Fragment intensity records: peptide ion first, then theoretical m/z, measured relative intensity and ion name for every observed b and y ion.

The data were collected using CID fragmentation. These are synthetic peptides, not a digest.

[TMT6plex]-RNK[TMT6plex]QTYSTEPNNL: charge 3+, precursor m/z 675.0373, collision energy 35
x:457.241 i:870 id:y4;
x:493.319 i:217 id:b4^2+;
x:543.843 i:435 id:b5^2+;
x:586.283 i:435 id:y5;
x:625.375 i:1957 id:b6^2+;
x:719.414 i:870 id:b8^2+;
x:783.936 i:9999 id:b9^2+;
x:832.462 i:435 id:b10^2+;
x:889.484 i:2173 id:b11^2+;
x:937.426 i:217 id:y8;
x:946.505 i:3479 id:b12^2+

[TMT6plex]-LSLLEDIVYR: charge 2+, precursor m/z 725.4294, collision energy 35
x:338.182 i:200 id:y2;
x:343.254 i:1000 id:b1;
x:430.286 i:1100 id:b2;
x:437.251 i:200 id:y3;
x:543.370 i:1400 id:b3;
x:550.335 i:8598 id:y4;
x:656.454 i:1500 id:b4;
x:665.362 i:1600 id:y5;
x:785.497 i:1600 id:b5;
x:794.404 i:700 id:y6;
x:900.524 i:9999 id:b6;
x:907.488 i:1200 id:y7;
x:1013.608 i:1800 id:b7;
x:1020.572 i:800 id:y8;
x:1107.604 i:2800 id:y9;
x:1112.676 i:1700 id:b8;
x:1275.740 i:600 id:b9

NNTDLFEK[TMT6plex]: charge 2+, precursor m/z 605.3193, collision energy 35
x:229.093 i:1200 id:b2;
x:330.141 i:700 id:b3;
x:376.276 i:5097 id:y1;
x:440.753 i:100 id:y5^2+;
x:445.168 i:1600 id:b4;
x:491.276 i:600 id:y6^2+;
x:505.318 i:8398 id:y2;
x:548.298 i:700 id:y7^2+;
x:558.252 i:3601 id:b5;
x:652.387 i:9999 id:y3;
x:705.320 i:2600 id:b6;
x:765.471 i:2700 id:y4;
x:834.363 i:1600 id:b7;
x:880.498 i:3300 id:y5;
x:981.545 i:1999 id:y6